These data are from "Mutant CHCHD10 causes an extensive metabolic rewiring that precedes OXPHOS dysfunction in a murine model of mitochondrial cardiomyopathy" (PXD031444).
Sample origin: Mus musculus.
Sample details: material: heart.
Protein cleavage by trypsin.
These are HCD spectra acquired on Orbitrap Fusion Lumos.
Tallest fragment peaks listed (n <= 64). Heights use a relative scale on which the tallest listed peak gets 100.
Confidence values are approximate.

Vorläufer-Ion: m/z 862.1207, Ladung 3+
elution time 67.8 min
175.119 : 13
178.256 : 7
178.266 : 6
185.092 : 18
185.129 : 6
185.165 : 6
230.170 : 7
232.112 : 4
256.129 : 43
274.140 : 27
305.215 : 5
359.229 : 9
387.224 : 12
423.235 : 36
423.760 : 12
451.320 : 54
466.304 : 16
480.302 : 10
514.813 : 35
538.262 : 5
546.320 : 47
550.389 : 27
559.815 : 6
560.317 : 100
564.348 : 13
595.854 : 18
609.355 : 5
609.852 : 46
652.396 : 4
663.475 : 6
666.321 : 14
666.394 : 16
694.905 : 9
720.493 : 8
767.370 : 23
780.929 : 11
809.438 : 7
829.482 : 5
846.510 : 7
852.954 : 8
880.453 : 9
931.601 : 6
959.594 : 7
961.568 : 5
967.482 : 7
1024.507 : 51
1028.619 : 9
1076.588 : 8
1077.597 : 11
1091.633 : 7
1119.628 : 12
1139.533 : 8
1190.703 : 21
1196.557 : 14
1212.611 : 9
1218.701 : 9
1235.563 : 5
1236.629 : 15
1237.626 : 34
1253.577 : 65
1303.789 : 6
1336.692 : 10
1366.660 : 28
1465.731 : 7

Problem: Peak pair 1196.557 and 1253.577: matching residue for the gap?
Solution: The gap amounts to 57.020; the matching residue is glycine (G) at residue mass 57.021.

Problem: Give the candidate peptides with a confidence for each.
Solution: [TMTpro]-RGITNLC[Carbamidomethyl]VIGGDGSLTGADTFR (confidence 99%)

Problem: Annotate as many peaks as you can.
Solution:
ion	m/z
y1	175.119
intact tag	305.215
y3	423.235
b5(2+)	423.760
b6(2+)	480.302
y4	538.262
b7(2+)	560.317
b8(2+)	609.852
y6	666.321
b9(2+)	666.394
b10(2+)	694.905
y7	767.370
b12(2+)	780.929
b13(2+)	809.438
b5-NH3	829.482
b5	846.510
b14(2+)	852.954
y8	880.453
a6	931.601
b6	959.594
y9	967.482
y10	1024.507
a7	1091.633
b7	1119.628
y11	1139.533
a8	1190.703
y12	1196.557
b8	1218.701
y13-H2O	1235.563
y13	1253.577
y14	1366.660
y15	1465.731

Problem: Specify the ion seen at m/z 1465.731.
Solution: The signal at m/z 1465.731 corresponds to y15, namely the last 15 residues (VIGGDGSLTGADTFR), charge 1+.